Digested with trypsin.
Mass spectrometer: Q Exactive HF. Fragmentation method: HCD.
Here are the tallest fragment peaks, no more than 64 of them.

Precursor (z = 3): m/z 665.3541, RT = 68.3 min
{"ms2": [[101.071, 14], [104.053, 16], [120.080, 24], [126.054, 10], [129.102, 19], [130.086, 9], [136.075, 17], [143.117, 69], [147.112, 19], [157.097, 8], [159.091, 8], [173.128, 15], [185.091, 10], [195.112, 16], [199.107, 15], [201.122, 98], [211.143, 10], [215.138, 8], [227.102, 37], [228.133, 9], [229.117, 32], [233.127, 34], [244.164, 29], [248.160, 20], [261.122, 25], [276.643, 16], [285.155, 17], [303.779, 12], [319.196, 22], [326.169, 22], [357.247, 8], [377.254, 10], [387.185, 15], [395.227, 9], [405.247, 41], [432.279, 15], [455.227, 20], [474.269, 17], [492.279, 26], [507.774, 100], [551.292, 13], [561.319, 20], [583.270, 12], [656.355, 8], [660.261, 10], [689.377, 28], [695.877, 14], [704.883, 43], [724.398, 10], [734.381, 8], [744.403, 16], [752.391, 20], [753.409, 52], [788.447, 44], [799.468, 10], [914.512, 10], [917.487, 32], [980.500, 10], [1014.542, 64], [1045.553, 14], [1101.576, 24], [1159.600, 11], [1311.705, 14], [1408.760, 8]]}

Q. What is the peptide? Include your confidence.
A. DLPYPPPLSPEVQEIATK (confidence 99%)

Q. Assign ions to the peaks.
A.
507.774 → y9++
201.122 → a2
1014.542 → y9
753.409 → y14++
788.447 → y7
704.883 → y13++
405.247 → PPPL internal
227.102 → PE internal
233.127 → PY-CO internal
917.487 → y8
229.117 → b2
689.377 → y6
492.279 → PPPLS internal
261.122 → PY internal
1101.576 → y10
326.169 → b3
319.196 → y3
561.319 → y5
455.227 → PYPP internal
248.160 → y2
129.102 → y1-H2O
147.112 → y1
136.075 → imm(Y)
195.112 → PP internal
744.403 → y14-H2O++
432.279 → y4
199.107 → PE-CO internal
1311.705 → y12
101.071 → imm(Q)
695.877 → y13-H2O++
551.292 → y10++
583.270 → PEVQE internal
211.143 → LP internal
185.091 → SP internal
980.500 → b9
130.086 → y1-NH3
228.133 → VQ internal
395.227 → PPLS internal
1408.760 → y13
656.355 → y12++
157.097 → SP-CO internal

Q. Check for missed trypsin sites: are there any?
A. None.

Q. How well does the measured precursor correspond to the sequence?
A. From the calculated m/z, 665.3542, an error of -0.2 ppm follows.

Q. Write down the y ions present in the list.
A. y1, y2, y3, y4, y5, y6, y7, y8, y9, y10, y12, y13 and y14.

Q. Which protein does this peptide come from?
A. 15-oxoprostaglandin 13-reductase (LOC116302321, A0A6P8IL17, Actinia tenebrosa), residues 267 to 284.